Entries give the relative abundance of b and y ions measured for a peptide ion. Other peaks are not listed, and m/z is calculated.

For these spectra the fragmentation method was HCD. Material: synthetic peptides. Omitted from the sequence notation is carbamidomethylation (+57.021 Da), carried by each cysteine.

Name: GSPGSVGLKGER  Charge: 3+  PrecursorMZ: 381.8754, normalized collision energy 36
145.06;26 b2,
175.12;77 y1,
181.10;2 y3^2,
242.11;32 b3,
245.14;11 y4^2,
299.14;2 b4,
301.68;5 y5^2,
304.16;5 y2,
330.20;25 y6^2,
361.18;93 y3,
379.73;14 y7^2,
423.25;11 y8^2,
451.76;32 y9^2,
489.28;69 y4,
602.36;21 y5,
659.38;100 y6,
758.45;17 y7,
845.48;9 y8,
902.51;31 y9

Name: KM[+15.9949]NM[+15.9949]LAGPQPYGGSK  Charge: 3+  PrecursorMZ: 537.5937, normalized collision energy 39
147.11;7 y1,
234.14;5 y2,
269.11;11 b4^2,
291.17;9 y3,
304.66;4 y6^2,
348.19;35 y4,
361.17;2 b6^2,
390.18;13 b3,
417.21;3 y8^2,
511.25;23 y5,
537.22;19 b4,
537.78;26 y11^2,
608.30;100 y6,
650.30;8 b5,
721.34;6 b6,
736.36;2 y7,
778.36;14 b7,
833.42;5 y8,
890.44;10 y9,
961.47;2 y10

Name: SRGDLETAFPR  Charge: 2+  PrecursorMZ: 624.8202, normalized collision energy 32
175.12;37 y1,
244.14;29 b2,
272.17;47 y2,
301.16;4 b3,
380.19;8 b7^2,
415.70;2 b8^2,
416.19;97 b4,
419.24;19 y3,
490.28;21 y4,
529.27;7 b5,
581.30;11 y10^2,
591.32;83 y5,
658.32;42 b6,
720.37;42 y6,
759.36;18 b7,
830.40;67 b8,
833.45;94 y7,
948.48;16 y8,
977.47;79 b9,
1005.50;100 y9,
1074.52;10 b10

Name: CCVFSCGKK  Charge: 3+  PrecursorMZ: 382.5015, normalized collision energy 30
147.11;39 y1,
246.63;9 y4^2,
275.21;12 y2,
290.15;19 y5^2,
321.07;53 b2,
332.23;41 y3,
363.68;34 y6^2,
413.22;13 y7^2,
420.14;75 b3,
492.26;57 y4,
567.21;13 b4,
579.29;100 y5,
726.36;68 y6

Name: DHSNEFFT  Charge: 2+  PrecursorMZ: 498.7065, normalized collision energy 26
120.07;48 y1,
253.09;16 b2,
267.13;30 y2,
292.11;4 b5^2,
340.13;4 b3,
365.64;4 b6^2,
439.18;2 b7^2,
454.17;4 b4,
583.21;58 b5,
730.28;100 b6,
877.35;36 b7

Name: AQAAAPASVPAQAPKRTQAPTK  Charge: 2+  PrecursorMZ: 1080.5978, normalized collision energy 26
413.21;20 b5,
874.49;100 y17^2,
910.01;40 y18^2,
981.05;20 y20^2,
1393.79;80 y13,
1747.98;20 y17

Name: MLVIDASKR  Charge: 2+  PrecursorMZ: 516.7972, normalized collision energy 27
175.12;7 y1,
245.13;100 b2,
288.66;1 y5^2,
344.20;43 b3,
345.20;13 y6^2,
390.25;5 y3,
394.73;68 y7^2,
451.28;27 y8^2,
457.28;3 b4,
461.28;19 y4,
572.31;2 b5,
576.31;52 y5,
689.39;80 y6,
788.46;79 y7,
901.55;10 y8

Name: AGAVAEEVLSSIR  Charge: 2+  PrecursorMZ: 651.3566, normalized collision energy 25
129.07;2 b2,
175.12;5 y1,
200.10;27 b3,
288.20;4 y2,
299.17;32 b4,
370.21;19 b5,
375.24;17 y3,
462.27;42 y4,
499.25;11 b6,
502.27;1 y9^2,
551.81;9 y10^2,
575.35;33 y5,
587.33;2 y11^2,
628.29;13 b7,
674.42;26 y6,
727.36;15 b8,
803.46;36 y7,
840.45;12 b9,
927.48;4 b10,
932.50;61 y8,
1003.54;100 y9,
1102.61;9 y10,
1173.65;1 y11

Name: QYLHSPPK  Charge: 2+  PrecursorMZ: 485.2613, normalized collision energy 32
147.11;14 y1,
244.17;44 y2,
283.16;17 y5^2,
292.13;9 b2,
339.70;3 y6^2,
341.22;100 y3,
405.21;4 b3,
421.23;3 y7^2,
428.25;46 y4,
542.27;2 b4,
565.31;17 y5,
629.30;5 b5,
678.39;24 y6,
823.41;4 b7,
841.46;8 y7

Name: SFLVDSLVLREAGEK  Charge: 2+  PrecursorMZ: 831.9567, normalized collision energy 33
147.11;14 y1,
235.11;100 b2,
276.16;3 y2,
333.18;12 y3,
348.19;77 b3,
404.21;11 y4,
447.26;8 b4,
533.26;6 y5,
551.32;16 y10^2,
562.29;4 b5,
608.83;7 y11^2,
630.35;1 b11^2,
649.32;4 b6,
658.36;22 y12^2,
689.36;16 y6,
714.91;33 y13^2,
762.40;4 b7,
788.44;6 y14^2,
802.44;28 y7,
861.47;2 b8,
901.51;34 y8,
1014.59;18 y9,
1101.63;46 y10,
1130.66;4 b10,
1216.65;83 y11,
1259.70;6 b11,
1315.72;45 y12,
1330.74;5 b12,
1387.76;5 b13,
1428.81;15 y13,
1516.80;9 b14

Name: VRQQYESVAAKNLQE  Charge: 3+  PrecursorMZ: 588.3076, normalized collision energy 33
148.06;87 y1,
256.18;12 b2,
256.65;9 b4^2,
276.12;20 y2,
316.17;4 y5^2,
338.18;17 b5^2,
384.24;16 b3,
387.21;2 y7^2,
389.20;7 y3,
402.70;18 b6^2,
446.22;26 b7^2,
495.75;6 b8^2,
503.25;7 y4,
512.29;91 b4,
531.27;7 b9^2,
566.79;3 b10^2,
630.84;3 b11^2,
631.34;39 y5,
675.36;55 b5,
687.86;36 b12^2,
702.38;60 y6,
744.40;25 b13^2,
773.42;100 y7,
804.40;67 b6,
808.43;4 b14^2,
872.48;12 y8,
891.43;95 b7,
959.52;17 y9,
990.50;35 b8,
1061.54;18 b9,
1088.56;3 y10,
1132.57;23 b10,
1260.67;3 b11

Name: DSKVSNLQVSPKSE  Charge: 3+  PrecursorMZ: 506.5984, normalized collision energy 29
148.06;11 y1,
203.07;6 b2,
230.62;5 y4^2,
235.09;4 y2,
274.14;13 y5^2,
316.16;6 b6^2,
323.67;4 y6^2,
331.16;5 b3,
363.19;19 y3,
372.70;26 b7^2,
387.70;3 y7^2,
430.23;12 b4,
436.73;13 b8^2,
444.25;3 y8^2,
460.24;100 y4,
486.26;4 b9^2,
501.27;4 y9^2,
517.26;6 b5,
529.78;1 b10^2,
547.27;91 y5,
631.30;83 b6,
646.34;78 y6,
658.36;3 y12^2,
685.87;2 b13^2,
744.39;25 b7,
774.40;15 y7,
872.45;19 b8,
971.52;2 b9

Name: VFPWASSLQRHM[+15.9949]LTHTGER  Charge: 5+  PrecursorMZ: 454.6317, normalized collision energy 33
175.12;45 y1,
231.62;3 y4^2,
247.14;40 b2,
300.15;34 y5^2,
304.16;3 y2,
350.67;10 y6^2,
361.18;55 y3,
461.23;22 y11^3,
462.23;100 y4,
480.73;4 y8^2,
498.92;5 y12^3,
527.94;21 y13^3,
530.28;11 b4,
556.95;36 y14^3,
557.62;24 b14^3,
580.63;36 y15^3,
586.81;4 b10^2,
599.29;64 y5,
601.31;11 b5,
627.31;10 y10^2,
636.99;10 b16^3,
642.65;10 y16^3,
691.34;16 y11^2,
700.34;38 y6,
747.88;13 y12^2,
791.40;18 y13^2,
813.42;23 y7,
834.92;41 y14^2,
835.93;20 b14^2,
870.43;37 y15^2

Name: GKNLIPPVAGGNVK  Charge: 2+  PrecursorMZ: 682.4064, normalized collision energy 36
147.11;2 y1,
186.12;11 b2,
300.17;8 b3,
360.22;1 y3,
413.25;16 b4,
417.25;2 y4,
419.74;2 y9^2,
474.27;7 y5,
526.33;7 b5,
545.30;11 y6,
644.37;2 y7,
741.43;12 y8,
838.48;100 y9,
951.56;6 y10